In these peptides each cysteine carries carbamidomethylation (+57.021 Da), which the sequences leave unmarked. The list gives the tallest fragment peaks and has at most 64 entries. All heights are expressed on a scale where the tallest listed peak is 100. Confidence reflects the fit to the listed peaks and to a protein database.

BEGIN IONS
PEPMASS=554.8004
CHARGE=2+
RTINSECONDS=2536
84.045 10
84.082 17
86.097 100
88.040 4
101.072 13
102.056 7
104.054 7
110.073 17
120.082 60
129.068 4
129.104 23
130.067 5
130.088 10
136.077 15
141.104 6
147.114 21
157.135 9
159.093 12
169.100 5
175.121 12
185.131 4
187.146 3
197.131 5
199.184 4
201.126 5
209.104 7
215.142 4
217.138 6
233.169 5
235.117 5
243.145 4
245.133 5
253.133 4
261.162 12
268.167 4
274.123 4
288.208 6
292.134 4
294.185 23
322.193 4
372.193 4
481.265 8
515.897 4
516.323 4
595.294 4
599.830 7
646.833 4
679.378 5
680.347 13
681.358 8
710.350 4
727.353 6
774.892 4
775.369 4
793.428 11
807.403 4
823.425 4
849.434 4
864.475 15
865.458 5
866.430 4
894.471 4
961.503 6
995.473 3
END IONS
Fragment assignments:
175.121,y(1)
288.208,y(2)
516.323,y(4)
679.378,y(5)
793.428,y(6)
864.475,y(7)
961.503,y(8)
481.265,y(8)^2
245.133,b(2)
217.138,a(2)
84.045,immonium E-H2O
86.097,immonium L/I
102.056,immonium E
120.082,immonium F
136.077,immonium Y
Hits:
#1 FPANYVELR, probability 90%
Mods: none | Chemical formula: C52H77N13O14 | Calculated mass: 1107.5713 Da | Precursor mass error: +13.5 ppm | Explained intensity: 44% | Backbone bonds with an ion: 7 of 8 | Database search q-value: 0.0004 | Species: Homo sapiens | Specificity: one end was not made by the enzyme | Order not fixed by the main ion series: V6-E7

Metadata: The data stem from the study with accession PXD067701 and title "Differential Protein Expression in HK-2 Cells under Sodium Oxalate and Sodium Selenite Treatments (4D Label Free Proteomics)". This one is from Homo sapiens. Experimental condition: strain: HK-2; material: cells; treatment: sodium oxalate. Digest: trypsin. These are HCD spectra acquired on Q Exactive.